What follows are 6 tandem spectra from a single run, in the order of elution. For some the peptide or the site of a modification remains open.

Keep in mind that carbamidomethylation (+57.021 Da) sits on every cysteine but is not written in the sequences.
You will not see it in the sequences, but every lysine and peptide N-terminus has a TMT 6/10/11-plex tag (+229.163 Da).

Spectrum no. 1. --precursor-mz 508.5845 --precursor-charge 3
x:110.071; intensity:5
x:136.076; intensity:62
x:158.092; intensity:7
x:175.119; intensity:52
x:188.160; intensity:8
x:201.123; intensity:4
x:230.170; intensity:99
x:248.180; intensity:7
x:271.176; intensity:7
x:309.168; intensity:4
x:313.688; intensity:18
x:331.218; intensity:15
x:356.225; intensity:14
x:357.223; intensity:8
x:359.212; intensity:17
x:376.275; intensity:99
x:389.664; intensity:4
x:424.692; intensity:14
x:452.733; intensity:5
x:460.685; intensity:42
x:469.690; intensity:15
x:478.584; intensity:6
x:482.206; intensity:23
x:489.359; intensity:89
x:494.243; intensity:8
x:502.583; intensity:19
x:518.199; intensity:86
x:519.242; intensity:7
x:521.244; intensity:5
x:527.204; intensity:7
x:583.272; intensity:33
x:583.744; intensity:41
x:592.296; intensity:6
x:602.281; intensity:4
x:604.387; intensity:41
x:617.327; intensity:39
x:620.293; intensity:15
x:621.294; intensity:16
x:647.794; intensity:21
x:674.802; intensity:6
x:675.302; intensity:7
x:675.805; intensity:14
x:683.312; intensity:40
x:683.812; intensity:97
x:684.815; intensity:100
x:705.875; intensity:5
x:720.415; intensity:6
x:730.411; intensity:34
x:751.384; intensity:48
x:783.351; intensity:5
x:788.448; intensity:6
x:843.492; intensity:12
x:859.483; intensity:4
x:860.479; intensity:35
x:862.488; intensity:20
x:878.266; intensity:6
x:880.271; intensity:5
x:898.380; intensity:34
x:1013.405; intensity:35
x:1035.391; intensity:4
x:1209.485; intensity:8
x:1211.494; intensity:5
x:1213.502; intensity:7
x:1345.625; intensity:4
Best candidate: ECTYDDIK, carrying a sodium ion in place of a proton (+21.982 Da) at an undetermined site, probability 90%
Precursor neutral mass: 1522.732 Da
Peak identities: 136.076 is imm. Y | 230.170 is cleaved tag | 331.218 is a1 | 359.212 is b1 | 376.275 is y1 | 452.733 is y5^2+ | 489.359 is y2 | 502.583 is prec-H2O^3+ | 519.242 is b2 | 583.272 is y7^2+ | 592.296 is a3 | 602.281 is b3-H2O | 604.387 is y3 | 620.293 is b3 | 783.351 is b4 | 1035.391 is b6

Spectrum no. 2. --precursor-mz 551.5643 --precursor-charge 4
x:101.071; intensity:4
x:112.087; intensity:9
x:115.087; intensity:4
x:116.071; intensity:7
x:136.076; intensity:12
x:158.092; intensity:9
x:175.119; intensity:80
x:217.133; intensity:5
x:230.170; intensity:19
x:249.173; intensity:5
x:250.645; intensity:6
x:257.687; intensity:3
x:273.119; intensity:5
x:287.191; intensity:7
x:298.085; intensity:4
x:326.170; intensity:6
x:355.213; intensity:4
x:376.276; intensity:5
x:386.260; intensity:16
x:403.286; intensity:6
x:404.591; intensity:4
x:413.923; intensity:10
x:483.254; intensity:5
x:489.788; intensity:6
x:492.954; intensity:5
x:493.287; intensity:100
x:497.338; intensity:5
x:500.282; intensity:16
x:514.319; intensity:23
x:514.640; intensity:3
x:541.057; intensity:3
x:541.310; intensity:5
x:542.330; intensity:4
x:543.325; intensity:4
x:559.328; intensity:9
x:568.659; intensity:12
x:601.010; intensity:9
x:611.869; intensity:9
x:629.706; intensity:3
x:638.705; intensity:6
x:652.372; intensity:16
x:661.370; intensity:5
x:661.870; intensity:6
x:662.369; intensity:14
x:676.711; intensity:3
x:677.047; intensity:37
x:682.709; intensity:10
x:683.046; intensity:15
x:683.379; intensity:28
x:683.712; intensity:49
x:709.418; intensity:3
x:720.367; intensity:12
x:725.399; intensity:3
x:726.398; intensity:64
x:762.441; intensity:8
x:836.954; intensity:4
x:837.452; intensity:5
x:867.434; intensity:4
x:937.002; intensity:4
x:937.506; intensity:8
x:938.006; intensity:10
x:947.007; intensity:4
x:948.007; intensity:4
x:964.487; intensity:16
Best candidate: GVQPDKRPFGYPLDR, probability 99%
Modifications: only the fixed ones | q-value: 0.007 | Precursor neutral mass: 2202.228 Da
Peak identities: 101.071 is imm. Q | 112.087 is imm. R-NH3 | 136.076 is imm. Y | 158.092 is y1-NH3 | 175.119 is y1 | 230.170 is cleaved tag | 250.645 is y4^2+ | 273.119 is y2-NH3 | 287.191 is b1 | 326.170 is PLD internal | 386.260 is b2 | 413.923 is b7^3+ | 483.254 is y4-NH3 | 493.287 is y10^3+ | 500.282 is y4 | 514.319 is b3 | 542.330 is b6^2+ | 568.659 is b11^3+ | 601.010 is b12^3+ | 611.869 is b7-NH3^2+ | 638.705 is b13^3+ | 677.047 is b14^3+ | 720.367 is y6 | 726.398 is b5 | 762.441 is b10-NH3^2+ | 836.954 is y12-NH3^2+ | 837.452 is y12-NH3^2+ isotope | 867.434 is y7 | 964.487 is y8

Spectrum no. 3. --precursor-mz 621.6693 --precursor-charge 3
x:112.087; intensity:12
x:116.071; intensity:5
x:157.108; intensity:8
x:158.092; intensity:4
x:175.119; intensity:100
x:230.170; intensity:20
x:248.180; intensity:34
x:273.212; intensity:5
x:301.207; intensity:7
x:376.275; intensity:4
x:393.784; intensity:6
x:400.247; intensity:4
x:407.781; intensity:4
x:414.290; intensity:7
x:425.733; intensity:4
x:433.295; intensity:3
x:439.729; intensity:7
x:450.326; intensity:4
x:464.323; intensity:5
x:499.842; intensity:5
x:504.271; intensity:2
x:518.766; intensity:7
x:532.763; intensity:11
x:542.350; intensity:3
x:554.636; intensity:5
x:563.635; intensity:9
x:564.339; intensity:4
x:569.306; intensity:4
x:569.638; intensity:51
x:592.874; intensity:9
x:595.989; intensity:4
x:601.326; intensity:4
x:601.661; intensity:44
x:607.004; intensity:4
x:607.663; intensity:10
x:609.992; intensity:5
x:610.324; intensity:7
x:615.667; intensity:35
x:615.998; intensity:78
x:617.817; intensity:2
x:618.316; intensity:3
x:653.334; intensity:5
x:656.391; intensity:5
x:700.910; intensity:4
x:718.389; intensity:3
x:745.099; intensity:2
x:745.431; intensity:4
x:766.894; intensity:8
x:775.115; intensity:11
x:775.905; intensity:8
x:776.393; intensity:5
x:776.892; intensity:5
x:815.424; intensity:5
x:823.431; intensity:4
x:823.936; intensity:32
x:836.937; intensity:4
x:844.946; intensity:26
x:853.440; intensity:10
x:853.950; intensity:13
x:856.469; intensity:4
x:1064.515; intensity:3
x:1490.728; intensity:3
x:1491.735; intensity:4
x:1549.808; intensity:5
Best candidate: ALQNAEGEVAALNRR and a sodium ion in place of a proton (+21.982 Da), position not fixed by the fragments, probability 90%
Precursor neutral mass: 1861.986 Da
Peak identities: 112.087 is imm. R-NH3 | 157.108 is y1-H2O | 158.092 is y1-NH3 | 175.119 is y1 | 230.170 is cleaved tag | 273.212 is a1 | 301.207 is b1 | 400.247 is y7^2+ | 414.290 is b2 | 504.271 is y9^2+ | 542.350 is b3 | 615.667 is prec-H2O^3+ | 615.998 is prec-NH3^3+ | 656.391 is b4 | 844.946 is b14^2+ | 856.469 is b6 | 1064.515 is b8

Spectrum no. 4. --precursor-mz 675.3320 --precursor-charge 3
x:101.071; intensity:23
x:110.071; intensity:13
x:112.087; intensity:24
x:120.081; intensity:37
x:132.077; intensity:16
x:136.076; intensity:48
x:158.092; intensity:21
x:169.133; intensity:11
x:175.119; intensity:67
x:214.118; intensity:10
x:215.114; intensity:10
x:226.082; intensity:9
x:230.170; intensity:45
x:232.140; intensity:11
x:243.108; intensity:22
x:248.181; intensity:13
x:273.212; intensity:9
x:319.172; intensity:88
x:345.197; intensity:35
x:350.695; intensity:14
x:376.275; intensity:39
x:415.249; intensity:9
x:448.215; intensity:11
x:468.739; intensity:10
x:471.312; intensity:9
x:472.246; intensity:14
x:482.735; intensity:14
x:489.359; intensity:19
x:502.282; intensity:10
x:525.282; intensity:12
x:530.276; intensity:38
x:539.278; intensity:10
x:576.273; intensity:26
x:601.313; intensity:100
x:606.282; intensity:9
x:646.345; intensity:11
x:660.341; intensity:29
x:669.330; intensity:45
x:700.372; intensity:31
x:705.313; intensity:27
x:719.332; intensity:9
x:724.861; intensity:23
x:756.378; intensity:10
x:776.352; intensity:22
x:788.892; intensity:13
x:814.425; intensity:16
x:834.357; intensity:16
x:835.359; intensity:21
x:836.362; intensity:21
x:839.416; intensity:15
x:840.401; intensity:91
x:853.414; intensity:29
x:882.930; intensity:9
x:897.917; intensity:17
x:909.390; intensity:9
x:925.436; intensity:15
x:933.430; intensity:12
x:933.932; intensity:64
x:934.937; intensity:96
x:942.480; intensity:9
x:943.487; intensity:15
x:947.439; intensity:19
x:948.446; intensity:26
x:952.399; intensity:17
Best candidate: none found
Precursor neutral mass: 2022.974 Da

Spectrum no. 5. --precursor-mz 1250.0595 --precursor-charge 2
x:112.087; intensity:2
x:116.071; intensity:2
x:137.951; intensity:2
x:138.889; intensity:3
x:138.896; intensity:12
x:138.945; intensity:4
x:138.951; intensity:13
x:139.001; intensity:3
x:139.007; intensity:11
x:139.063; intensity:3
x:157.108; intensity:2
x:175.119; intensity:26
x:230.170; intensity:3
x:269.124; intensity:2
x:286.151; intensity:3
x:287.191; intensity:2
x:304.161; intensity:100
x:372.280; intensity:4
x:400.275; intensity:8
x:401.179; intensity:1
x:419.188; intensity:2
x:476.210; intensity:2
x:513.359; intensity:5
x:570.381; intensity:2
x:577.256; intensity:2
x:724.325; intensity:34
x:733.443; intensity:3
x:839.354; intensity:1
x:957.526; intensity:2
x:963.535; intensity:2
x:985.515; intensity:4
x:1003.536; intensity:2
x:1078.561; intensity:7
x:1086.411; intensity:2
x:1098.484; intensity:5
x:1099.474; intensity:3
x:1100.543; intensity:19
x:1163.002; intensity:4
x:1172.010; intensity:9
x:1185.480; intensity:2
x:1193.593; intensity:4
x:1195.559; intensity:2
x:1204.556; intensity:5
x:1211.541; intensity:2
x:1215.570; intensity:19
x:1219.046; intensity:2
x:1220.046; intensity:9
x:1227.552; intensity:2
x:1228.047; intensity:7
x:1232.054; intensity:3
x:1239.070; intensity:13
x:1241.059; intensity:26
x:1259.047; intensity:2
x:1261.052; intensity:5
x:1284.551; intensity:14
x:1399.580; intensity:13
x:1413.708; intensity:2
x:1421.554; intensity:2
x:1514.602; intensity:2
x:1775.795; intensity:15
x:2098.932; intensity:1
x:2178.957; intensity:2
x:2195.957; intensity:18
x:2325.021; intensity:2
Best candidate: GILGYTEDDVVSCDFTGDER and a sodium ion in place of a proton (+21.982 Da), position not fixed by the fragments, probability 90%
Precursor neutral mass: 2498.104 Da
Peak identities: 112.087 is imm. R-NH3 | 157.108 is y1-H2O | 175.119 is y1 | 230.170 is cleaved tag | 286.151 is y2-H2O | 287.191 is b1 | 304.161 is y2 | 372.280 is a2 | 400.275 is b2 | 401.179 is y3-H2O | 419.188 is y3 | 476.210 is y4 | 513.359 is b3 | 570.381 is b4 | 577.256 is y5 | 724.325 is y6 | 733.443 is b5 | 839.354 is y7 | 957.526 is a7 | 985.515 is b7 | 1086.411 is y9 | 1100.543 is b8 | 1185.480 is y10 | 1215.570 is b9 | 1241.059 is prec-H2O^2+ | 1284.551 is y11 | 1399.580 is y12 | 1413.708 is b11 | 1514.602 is y13 | 1775.795 is b14 | 2195.957 is b18 | 2325.021 is b19

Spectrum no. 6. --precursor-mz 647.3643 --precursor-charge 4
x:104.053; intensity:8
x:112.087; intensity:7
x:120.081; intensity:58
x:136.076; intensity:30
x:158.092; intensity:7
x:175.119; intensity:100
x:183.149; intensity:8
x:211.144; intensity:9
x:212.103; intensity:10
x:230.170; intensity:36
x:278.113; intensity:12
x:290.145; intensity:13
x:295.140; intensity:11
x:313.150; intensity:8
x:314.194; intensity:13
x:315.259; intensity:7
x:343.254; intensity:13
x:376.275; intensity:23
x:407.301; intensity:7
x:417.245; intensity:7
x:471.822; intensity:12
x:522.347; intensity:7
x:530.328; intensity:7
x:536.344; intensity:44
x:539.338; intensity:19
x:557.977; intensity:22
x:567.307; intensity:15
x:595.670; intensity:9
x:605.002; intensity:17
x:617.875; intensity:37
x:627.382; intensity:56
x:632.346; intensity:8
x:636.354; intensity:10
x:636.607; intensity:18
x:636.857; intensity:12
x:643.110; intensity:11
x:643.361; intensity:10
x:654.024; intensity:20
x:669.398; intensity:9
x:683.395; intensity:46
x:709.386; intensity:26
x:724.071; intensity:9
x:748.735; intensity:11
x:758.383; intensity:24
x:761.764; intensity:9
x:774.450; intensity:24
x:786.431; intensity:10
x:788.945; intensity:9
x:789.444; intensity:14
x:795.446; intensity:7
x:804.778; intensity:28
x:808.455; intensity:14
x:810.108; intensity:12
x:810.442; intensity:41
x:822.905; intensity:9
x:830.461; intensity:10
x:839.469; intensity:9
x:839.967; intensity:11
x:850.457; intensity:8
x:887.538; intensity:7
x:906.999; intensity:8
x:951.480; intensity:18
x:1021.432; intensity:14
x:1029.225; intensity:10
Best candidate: unknown
Precursor neutral mass: 2585.428 Da

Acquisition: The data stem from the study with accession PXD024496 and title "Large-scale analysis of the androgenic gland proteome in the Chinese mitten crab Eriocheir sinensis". The analysed material came from Eriocheir sinensis. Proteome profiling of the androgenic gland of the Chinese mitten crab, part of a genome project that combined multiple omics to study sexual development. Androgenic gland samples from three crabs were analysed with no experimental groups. Androgenic glands ground in liquid nitrogen, sonicated in lysis buffer, proteins digested; peptides likely fractionated and analysed by LC-MS/MS on a Q Exactive HF. The sample: material: androgenic gland. Protein cleavage by trypsin. Acquisition details: instrument Q Exactive HF, fragmentation HCD.